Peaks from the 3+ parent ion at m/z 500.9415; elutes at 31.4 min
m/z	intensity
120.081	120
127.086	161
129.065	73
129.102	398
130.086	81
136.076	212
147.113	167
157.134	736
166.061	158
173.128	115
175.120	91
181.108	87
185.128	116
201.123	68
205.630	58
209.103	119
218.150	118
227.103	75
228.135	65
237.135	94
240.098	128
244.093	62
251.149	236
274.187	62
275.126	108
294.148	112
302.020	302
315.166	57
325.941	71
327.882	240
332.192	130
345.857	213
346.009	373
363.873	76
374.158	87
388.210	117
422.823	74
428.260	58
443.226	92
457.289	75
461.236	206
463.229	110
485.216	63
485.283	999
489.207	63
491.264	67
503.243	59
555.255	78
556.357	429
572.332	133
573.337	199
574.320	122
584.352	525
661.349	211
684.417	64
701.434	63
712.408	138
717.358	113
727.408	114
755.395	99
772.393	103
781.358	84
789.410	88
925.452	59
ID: RVATGVQQSIENAK
Assignment confidence: very high
Mods: none | Intensity explained: 42% | Precursor neutral mass: 1499.803 Da | Specificity: one end was not made by the enzyme | Residues whose order the peaks leave open: R1-T4
Fragment annotation:
120.081	120	b2-NH3++
127.086	161	n/a
129.065	73	n/a
129.102	398	y1-H2O
130.086	81	y1-NH3
136.076	212	n/a
147.113	167	y1
157.134	736	n/a
166.061	158	n/a
173.128	115	n/a
175.120	91	n/a
181.108	87	n/a
185.128	116	n/a
201.123	68	y2-NH3
205.630	58	b4-H2O++
209.103	119	n/a
218.150	118	y2
227.103	75	n/a
228.135	65	n/a
237.135	94	n/a
240.098	128	n/a
244.093	62	n/a
251.149	236	n/a
274.187	62	n/a
275.126	108	n/a
294.148	112	n/a
302.020	302	n/a
315.166	57	y3-NH3
325.941	71	n/a
327.882	240	n/a
332.192	130	y3
345.857	213	n/a
346.009	373	n/a
363.873	76	n/a
374.158	87	n/a
388.210	117	n/a
422.823	74	n/a
428.260	58	b4
443.226	92	y4-H2O
457.289	75	a5
461.236	206	y4
463.229	110	n/a
485.216	63	n/a
485.283	999	b5
489.207	63	n/a
491.264	67	n/a
503.243	59	n/a
555.255	78	n/a
556.357	429	a6
572.332	133	n/a
573.337	199	n/a
574.320	122	y5
584.352	525	b6
661.349	211	y6
684.417	64	a7
701.434	63	n/a
712.408	138	b7
717.358	113	n/a
727.408	114	n/a
755.395	99	n/a
772.393	103	n/a
781.358	84	n/a
789.410	88	y7
925.452	59	n/a

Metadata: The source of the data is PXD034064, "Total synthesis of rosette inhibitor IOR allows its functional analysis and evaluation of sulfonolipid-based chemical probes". Enzyme used for proteolysis: trypsin.